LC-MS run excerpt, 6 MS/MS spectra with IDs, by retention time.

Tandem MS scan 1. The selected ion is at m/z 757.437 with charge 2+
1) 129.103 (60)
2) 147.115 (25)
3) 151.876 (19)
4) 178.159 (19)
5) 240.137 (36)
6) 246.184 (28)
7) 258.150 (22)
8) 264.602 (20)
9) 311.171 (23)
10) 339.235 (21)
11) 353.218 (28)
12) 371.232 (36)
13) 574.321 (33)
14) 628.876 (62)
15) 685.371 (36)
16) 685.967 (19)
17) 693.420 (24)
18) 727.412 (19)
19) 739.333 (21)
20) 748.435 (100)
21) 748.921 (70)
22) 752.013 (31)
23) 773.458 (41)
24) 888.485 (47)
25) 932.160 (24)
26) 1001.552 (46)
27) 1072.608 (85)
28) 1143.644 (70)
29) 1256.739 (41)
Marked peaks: 129.10 y1-H2O; 147.12 y1; 240.14 b2-H2O; 246.18 y2; 258.15 b2; 353.22 b3-H2O; 371.23 b3; 574.32 y5; 628.88 y12^2; 748.44 precursor-H2O^2; 748.92 precursor-NH3^2; 773.46 y7; 888.49 y8; 1072.61 y10; 1143.64 y11; 1256.74 y12
Best candidate: EKLAALDAKEQAVK
Match probability: 0.99
Other contenders: none
Chemical formula: C66H116N18O22
Monoisotopic mass: 1512.8512 Da
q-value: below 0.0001
Protein match: Uncharacterized protein (C3Y92_13935, A0A4P6HM58)

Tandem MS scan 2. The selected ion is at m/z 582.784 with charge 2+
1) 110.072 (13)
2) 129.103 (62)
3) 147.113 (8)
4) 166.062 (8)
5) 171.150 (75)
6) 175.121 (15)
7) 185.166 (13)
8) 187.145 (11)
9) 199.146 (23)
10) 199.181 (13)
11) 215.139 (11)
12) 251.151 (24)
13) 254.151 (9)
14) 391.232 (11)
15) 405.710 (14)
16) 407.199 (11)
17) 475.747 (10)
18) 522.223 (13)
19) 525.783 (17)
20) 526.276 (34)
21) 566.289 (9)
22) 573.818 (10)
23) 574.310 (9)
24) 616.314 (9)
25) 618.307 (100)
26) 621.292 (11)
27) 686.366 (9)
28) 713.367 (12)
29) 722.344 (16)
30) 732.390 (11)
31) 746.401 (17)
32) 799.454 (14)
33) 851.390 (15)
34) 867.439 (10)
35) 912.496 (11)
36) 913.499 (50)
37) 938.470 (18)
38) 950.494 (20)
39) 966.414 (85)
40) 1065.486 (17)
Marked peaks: 129.10 y1-H2O; 147.11 y1; 171.15 a2; 199.15 b2; 407.20 y3; 522.22 y4; 621.29 y5; 722.34 y6; 851.39 y7; 966.41 y8; 1065.49 y9
Best candidate: VVDETVDMEK
Match probability: 0.90
Other contenders: none
Chemical formula: C48H81N11O20S
Monoisotopic mass: 1163.5380 Da
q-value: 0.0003
Protein match: Protein translocase subunit SecD (secD, A0A4P6HNP5)

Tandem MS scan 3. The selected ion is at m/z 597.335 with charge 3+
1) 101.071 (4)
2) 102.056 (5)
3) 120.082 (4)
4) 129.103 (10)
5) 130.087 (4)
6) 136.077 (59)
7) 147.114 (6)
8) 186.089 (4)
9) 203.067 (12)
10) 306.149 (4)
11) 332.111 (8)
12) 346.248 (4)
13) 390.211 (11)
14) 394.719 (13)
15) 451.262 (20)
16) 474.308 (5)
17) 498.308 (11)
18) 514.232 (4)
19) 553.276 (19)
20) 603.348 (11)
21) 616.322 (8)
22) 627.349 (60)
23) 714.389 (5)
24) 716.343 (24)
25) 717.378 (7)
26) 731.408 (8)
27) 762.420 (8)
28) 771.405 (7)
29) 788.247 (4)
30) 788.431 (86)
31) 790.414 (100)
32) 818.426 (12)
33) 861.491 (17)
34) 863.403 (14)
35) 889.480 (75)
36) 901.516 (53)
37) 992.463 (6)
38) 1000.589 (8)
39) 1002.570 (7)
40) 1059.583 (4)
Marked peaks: 101.07 imm Q; 102.06 imm E; 129.10 y1-H2O; 130.09 y1-NH3; 136.08 imm Y; 147.11 y1; 186.09 GQ internal; 346.25 y3; 394.72 y7^2; 451.26 y8^2; 474.31 y4; 498.31 b4; 603.35 y5; 627.35 b5; 714.39 y6-NH3; 731.41 y6; 762.42 a6; 771.41 y7-NH3; 788.43 y7; 790.41 b6; 861.49 a7; 889.48 b7; 901.52 y8; 1000.59 y9; 1002.57 b8; 1059.58 b9
Best candidate: RLLDEYVIGQEQAKK
Match probability: 0.99
Other contenders: none
Chemical formula: C79H132N22O25
Monoisotopic mass: 1788.9734 Da
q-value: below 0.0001
Protein match: ATP-dependent Clp protease ATP-binding subunit ClpX (clpX, A0A4P6I2L7)
Probable co-eluting peptide: SDEFYYGTGR, 2+, precursor 597.76. Ions: 203.07 b2; 332.11 b3; 390.21 y4; 553.28 y5; 716.34 y6

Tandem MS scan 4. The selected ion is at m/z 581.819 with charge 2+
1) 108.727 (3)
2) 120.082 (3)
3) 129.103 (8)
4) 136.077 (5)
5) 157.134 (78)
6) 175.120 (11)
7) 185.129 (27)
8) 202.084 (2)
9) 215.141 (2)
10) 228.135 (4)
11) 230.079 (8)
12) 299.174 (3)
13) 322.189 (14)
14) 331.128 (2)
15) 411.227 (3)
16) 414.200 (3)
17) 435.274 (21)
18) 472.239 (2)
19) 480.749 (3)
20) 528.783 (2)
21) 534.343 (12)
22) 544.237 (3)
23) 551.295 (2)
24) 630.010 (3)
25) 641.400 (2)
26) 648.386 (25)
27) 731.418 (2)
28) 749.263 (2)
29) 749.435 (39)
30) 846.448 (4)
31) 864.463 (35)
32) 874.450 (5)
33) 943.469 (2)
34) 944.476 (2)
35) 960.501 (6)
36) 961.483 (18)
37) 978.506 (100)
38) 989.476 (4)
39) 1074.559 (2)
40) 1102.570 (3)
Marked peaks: 120.08 imm F; 157.13 a2; 175.12 y1; 185.13 b2; 202.08 ND-CO internal; 228.14 LN internal; 230.08 ND internal; 299.17 b3; 322.19 y2; 331.13 NDT internal; 414.20 b4; 435.27 y3; 480.75 y8-H2O^2; 534.34 y4; 648.39 y5; 731.42 y6-H2O; 749.44 y6; 846.45 y7-H2O; 864.46 y7; 960.50 y8-H2O; 961.48 y8-NH3; 978.51 y8; 1074.56 y9-NH3
Best candidate: ALNDTNVLFR
Match probability: 0.99
Other contenders: none
Chemical formula: C51H83N15O16
Monoisotopic mass: 1161.6142 Da
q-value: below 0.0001
Protein match: AIPR protein (C3Y92_08610, A0A4P6HK60)

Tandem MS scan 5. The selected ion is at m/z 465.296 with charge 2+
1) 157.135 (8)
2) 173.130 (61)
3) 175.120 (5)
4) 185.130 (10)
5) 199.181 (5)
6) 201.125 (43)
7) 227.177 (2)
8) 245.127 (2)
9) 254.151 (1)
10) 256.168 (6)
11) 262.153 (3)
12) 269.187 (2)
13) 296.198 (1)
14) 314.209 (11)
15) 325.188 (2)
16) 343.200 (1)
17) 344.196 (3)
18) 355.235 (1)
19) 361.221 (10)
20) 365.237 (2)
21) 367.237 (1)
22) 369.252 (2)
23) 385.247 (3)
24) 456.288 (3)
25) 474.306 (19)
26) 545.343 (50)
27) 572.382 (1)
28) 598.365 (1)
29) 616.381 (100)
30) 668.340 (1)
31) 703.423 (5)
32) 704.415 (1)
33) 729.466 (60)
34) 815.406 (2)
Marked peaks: 157.14 IA-CO internal; 173.13 a2; 175.12 y1; 185.13 IA internal; 199.18 LI-CO internal; 201.13 b2; 227.18 LI internal; 245.13 y2-NH3; 256.17 IAA internal; 262.15 y2; 296.20 b3-H2O; 314.21 b3; 344.20 y3-NH3; 355.24 AAIV internal; 361.22 y3; 365.24 y7^2; 367.24 b4-H2O; 369.25 LIAA internal; 385.25 b4; 456.29 b5; 474.31 y4; 545.34 y5; 598.37 y6-H2O; 616.38 y6; 729.47 y7
Best candidate: SLIAAIVSR
Match probability: 0.99
Other contenders: none
Chemical formula: C41H76N12O12
Monoisotopic mass: 928.5706 Da
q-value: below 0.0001
Protein match: Peptidase U32 (C3Y92_04625, A0A4P6HID1)

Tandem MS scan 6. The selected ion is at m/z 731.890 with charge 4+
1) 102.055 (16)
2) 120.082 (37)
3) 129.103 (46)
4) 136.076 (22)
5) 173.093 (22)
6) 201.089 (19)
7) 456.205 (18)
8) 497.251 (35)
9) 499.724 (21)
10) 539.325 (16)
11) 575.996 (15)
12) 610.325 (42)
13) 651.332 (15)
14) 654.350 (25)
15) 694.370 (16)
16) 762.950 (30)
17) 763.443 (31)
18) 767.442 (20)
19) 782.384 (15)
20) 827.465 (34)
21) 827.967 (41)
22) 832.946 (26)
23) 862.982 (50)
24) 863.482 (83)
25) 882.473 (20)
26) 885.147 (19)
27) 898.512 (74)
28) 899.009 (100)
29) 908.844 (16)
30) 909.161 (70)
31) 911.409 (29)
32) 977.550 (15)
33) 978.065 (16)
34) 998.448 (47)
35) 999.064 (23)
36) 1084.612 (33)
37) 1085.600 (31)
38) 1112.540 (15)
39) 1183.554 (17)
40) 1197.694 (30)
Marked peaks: 102.06 a1; 120.08 imm F; 129.10 y1-H2O; 136.08 imm Y; 173.09 a2; 201.09 b2; 456.21 b9-H2O^2; 497.25 b5-H2O; 499.72 b10-H2O^2; 539.33 y4; 651.33 b7-H2O; 654.35 y5; 762.95 y13^2; 767.44 y6; 827.47 y14^2; 827.97 y14^2 isotope; 862.98 y15^2; 863.48 y7-NH3; 885.15 y24^3; 898.51 y16^2; 899.01 y16^2 isotope; 911.41 b9-H2O; 998.45 b10-H2O; 1084.61 y9; 1183.55 b12-NH3; 1197.69 y10
Best candidate: EAASRPGMESLAAEAQKIGFLLDTYKK
Match probability: 0.90
Other contenders: none
Chemical formula: C129H210N34O41S
Monoisotopic mass: 2923.5113 Da
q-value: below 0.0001
Protein match: HAMP domain-containing protein (C3Y92_19105, A0A4P6HPK5)

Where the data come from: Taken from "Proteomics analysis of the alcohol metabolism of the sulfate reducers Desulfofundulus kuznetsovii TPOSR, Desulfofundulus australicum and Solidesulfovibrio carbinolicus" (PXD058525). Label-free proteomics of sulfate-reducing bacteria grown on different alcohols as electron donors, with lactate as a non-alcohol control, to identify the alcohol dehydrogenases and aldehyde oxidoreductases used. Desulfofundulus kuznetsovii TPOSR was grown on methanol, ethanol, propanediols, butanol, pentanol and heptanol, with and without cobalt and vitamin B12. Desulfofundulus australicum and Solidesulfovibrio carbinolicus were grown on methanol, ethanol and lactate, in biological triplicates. Experimental condition: material: cells; genotype: wild type; treatment: electron donor: ethanol; dose: 20 mM; medium: sulfate basal medium with cobalt and vitamin B12; time: mid-exponential phase. Protease for the digest: trypsin. Note that the data were acquired on Orbitrap Exploris 480 with HCD fragmentation.